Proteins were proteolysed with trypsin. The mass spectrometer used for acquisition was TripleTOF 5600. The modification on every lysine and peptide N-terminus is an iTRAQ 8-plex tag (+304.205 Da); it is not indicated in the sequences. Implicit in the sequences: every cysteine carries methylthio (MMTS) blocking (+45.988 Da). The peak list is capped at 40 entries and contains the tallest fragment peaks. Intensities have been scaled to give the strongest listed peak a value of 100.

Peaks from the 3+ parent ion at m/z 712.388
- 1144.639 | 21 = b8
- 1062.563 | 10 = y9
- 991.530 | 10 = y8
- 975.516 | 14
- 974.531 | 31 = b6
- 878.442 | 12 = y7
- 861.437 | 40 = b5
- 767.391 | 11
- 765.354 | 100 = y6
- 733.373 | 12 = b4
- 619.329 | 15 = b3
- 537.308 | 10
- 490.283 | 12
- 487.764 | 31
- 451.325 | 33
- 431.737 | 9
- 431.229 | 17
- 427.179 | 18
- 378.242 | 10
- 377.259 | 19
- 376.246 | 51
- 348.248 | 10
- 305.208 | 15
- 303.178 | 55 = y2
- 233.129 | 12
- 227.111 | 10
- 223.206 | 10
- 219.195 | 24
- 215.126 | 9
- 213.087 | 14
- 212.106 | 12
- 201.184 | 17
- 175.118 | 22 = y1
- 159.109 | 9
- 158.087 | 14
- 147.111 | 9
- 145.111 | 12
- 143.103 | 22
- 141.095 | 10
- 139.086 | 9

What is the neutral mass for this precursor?
M = (m/z − 1.00728) × 3 = 2134.142 Da.

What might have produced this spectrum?
GQENQLVALIPYSDQR (prob. 90%)

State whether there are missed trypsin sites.
None present.